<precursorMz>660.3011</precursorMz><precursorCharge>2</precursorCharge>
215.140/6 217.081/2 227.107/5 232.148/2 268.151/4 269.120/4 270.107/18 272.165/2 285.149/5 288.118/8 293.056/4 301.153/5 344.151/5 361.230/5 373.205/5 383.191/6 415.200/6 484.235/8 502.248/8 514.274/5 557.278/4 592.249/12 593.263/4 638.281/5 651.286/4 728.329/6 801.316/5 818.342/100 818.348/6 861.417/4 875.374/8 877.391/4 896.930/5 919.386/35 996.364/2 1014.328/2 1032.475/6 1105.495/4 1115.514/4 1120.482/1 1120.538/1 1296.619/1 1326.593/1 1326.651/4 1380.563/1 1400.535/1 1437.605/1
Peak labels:
| m/z | ion |
|---|---|
| 592.25 | y4 |
| 818.35 | y6 |
| 919.39 | y7 |
| 1032.48 | y8 |
| 288.12 | b3 |
| 502.25 | b5 |
| 801.32 | y6-NH3 |
| 1115.51 | y9-H2O |
| 270.11 | b3-H2O |
| 383.19 | b4-H2O |
| 484.24 | b5-H2O |
| 651.29 | precursor-H2O 2+ |
Ranked matches: {"ADTLTPEEC[Carbamidomethyl]QR": "90%"}
PTMs: carbamidomethylation on C9 | Molecular formula: C52H86N16O22S | Error: +4.0 ppm | Bonds covered: 4 of 10 | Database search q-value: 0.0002 | Precursor neutral mass: 1318.588 Da | Residues whose order the peaks leave open: A1-T3, P6-E7, E8-R11

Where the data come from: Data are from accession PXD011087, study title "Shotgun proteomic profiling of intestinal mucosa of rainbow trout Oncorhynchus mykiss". The biological material was derived from Oncorhynchus mykiss. Sample conditions: material: posterior intestinal mucosa; treatment: mock exposure (sterile tryptic soya broth); time: 3 days post exposure; extract: FASP tryptic digest. The sample was digested using trypsin. Spectrometer: TripleTOF 5600.